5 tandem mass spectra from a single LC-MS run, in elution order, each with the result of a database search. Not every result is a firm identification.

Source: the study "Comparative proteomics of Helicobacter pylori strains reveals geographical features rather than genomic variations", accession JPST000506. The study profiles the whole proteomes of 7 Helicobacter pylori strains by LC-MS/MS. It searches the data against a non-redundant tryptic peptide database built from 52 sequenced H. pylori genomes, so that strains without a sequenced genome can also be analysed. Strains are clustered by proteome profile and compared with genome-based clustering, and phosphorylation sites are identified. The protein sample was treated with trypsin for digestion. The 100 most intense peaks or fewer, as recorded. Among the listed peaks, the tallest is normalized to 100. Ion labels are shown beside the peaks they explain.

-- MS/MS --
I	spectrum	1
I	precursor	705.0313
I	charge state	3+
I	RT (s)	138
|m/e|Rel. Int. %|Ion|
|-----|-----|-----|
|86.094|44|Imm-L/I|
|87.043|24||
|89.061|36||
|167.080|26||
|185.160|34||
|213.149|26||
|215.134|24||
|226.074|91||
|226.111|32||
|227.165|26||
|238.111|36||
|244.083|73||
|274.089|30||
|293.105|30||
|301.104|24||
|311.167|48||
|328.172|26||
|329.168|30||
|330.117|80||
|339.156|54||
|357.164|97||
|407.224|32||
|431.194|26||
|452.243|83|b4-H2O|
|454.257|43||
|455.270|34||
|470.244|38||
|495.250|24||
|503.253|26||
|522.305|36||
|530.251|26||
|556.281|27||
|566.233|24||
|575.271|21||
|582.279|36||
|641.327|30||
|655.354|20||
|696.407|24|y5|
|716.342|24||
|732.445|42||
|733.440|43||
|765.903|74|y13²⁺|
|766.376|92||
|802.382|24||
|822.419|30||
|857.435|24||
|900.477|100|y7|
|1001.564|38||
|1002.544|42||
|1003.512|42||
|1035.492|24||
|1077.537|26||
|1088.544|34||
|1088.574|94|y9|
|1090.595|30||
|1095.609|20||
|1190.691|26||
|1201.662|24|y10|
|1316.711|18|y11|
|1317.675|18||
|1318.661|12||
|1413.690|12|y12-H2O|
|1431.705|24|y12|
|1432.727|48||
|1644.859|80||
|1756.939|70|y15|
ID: ENIIIVDDLSTGFLEH[+57.0215]IK [very low] / ENIIIVDDLSTGFLE[+57.0215]HIK [very low] / ENIIIVDDLSTGFLE[+57.0215]HLK [very low]

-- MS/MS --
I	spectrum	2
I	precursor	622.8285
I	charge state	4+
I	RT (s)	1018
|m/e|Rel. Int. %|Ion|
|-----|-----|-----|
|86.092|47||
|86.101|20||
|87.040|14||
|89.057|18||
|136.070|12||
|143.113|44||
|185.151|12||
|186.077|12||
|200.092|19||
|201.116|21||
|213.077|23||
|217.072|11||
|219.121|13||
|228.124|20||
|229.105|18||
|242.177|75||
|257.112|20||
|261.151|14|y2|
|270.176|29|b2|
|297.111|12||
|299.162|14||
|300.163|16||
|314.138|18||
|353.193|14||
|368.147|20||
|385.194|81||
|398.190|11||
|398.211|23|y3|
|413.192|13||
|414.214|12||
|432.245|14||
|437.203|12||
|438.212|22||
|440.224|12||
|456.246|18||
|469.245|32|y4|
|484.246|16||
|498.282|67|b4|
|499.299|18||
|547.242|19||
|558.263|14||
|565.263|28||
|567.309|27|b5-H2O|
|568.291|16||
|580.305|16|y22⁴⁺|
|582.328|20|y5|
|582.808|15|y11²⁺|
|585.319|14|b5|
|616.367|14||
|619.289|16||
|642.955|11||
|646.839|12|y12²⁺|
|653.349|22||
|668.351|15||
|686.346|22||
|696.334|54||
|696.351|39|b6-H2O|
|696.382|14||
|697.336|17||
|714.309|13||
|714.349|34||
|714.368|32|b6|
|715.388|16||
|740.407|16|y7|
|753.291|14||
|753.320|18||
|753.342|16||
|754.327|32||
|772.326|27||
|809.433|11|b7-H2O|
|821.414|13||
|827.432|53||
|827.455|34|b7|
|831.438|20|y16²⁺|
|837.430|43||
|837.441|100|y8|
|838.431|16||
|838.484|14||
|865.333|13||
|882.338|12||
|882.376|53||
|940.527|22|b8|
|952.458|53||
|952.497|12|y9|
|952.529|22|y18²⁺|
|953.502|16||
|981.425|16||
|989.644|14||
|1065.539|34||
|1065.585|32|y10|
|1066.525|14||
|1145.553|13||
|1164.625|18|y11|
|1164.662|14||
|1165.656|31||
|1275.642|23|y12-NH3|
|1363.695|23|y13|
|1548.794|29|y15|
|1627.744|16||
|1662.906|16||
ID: [+57.0215]-IVDLSEIIANAQVIDPSALAHNK [medium]

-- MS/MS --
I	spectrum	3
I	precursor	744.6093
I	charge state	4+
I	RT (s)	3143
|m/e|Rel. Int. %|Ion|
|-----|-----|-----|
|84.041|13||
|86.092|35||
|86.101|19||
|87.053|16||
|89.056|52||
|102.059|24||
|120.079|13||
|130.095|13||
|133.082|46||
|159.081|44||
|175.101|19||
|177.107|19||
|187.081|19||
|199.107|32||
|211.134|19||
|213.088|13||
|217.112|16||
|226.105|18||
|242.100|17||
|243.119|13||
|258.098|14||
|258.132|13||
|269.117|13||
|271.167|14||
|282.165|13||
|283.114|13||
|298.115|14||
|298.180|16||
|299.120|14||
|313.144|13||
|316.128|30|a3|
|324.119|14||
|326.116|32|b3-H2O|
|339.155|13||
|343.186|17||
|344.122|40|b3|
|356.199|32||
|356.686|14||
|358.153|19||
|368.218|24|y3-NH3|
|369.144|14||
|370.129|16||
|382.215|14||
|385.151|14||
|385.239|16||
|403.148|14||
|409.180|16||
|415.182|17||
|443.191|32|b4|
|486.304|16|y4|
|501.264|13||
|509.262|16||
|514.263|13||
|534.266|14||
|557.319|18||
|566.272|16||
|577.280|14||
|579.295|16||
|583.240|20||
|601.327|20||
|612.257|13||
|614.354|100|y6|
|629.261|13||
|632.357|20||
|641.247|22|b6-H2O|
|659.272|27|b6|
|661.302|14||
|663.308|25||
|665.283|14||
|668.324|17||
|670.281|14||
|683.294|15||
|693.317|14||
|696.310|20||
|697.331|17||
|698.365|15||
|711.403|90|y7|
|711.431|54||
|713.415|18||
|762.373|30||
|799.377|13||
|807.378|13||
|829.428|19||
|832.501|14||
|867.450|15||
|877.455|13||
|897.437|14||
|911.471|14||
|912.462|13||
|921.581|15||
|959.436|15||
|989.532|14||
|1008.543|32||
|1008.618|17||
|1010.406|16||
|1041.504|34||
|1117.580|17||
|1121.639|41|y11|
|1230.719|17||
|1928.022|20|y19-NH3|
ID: C[+39.9949]SIVDTWWQTETGGHIISPLPGATPIR [low]

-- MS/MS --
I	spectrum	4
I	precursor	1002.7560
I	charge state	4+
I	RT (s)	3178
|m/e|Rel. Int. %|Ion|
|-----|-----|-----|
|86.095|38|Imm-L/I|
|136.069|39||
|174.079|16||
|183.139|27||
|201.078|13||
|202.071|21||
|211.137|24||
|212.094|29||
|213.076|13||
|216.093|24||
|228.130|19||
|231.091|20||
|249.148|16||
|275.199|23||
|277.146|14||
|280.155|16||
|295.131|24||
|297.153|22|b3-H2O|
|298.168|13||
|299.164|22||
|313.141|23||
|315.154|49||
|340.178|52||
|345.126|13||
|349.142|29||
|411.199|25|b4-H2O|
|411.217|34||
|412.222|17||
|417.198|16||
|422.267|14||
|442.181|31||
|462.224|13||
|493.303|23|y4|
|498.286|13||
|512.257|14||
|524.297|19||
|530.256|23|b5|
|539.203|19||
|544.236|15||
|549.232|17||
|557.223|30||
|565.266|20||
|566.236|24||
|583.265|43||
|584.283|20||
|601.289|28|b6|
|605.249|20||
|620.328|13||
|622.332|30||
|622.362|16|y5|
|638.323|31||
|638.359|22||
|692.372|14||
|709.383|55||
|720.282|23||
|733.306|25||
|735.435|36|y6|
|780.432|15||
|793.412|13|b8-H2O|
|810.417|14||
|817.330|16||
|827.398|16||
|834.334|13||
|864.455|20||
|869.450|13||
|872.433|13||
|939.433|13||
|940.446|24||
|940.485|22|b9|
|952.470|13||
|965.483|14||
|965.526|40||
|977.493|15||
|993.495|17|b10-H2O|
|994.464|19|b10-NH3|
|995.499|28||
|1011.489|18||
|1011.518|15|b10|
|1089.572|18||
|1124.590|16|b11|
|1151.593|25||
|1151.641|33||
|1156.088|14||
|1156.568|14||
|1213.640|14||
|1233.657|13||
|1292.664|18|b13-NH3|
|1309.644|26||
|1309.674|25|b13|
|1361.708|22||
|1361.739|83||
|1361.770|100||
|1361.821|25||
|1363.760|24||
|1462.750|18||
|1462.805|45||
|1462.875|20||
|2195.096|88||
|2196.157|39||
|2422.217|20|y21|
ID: NSINTAPLEALNAYLLDPNTEYQTPLKSAEIEAFKK at M+1 [low] / NSINTAPLEALNAYLLDPN[+0.9840]TEYQTPLKSAEIEAFKK [very low] / NSINTAPLEALNAYLLDPNTEYQ[+0.9840]TPLKSAEIEAFKK [very low]

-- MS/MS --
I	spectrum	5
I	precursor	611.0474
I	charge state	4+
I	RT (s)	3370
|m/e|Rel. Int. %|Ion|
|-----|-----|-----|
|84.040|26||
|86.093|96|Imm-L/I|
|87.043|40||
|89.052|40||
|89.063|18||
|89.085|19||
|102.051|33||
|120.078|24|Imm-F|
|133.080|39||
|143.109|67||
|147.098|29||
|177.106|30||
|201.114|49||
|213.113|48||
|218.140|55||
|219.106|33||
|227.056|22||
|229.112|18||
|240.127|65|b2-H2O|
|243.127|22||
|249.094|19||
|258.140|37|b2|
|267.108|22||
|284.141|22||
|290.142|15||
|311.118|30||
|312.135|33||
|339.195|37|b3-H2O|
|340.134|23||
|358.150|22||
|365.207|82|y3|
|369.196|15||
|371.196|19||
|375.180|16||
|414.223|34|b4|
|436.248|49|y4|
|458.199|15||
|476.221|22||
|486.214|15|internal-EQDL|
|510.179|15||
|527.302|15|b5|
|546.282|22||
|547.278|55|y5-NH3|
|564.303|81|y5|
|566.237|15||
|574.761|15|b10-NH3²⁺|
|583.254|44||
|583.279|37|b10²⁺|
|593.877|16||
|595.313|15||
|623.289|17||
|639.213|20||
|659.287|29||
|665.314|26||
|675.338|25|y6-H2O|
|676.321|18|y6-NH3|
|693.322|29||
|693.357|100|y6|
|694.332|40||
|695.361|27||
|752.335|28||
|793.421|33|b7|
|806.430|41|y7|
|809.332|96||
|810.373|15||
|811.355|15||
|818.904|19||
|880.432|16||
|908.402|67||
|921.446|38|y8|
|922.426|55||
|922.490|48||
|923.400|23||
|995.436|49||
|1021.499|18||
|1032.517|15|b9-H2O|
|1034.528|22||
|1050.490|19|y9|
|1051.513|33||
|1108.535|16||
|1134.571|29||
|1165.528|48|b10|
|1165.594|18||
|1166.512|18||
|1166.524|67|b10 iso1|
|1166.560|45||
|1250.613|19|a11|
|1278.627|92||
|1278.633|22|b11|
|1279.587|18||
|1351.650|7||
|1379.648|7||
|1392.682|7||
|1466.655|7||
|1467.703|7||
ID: [+57.0215]-LSVGIEHEQDLLEDLEQAFAK [very low]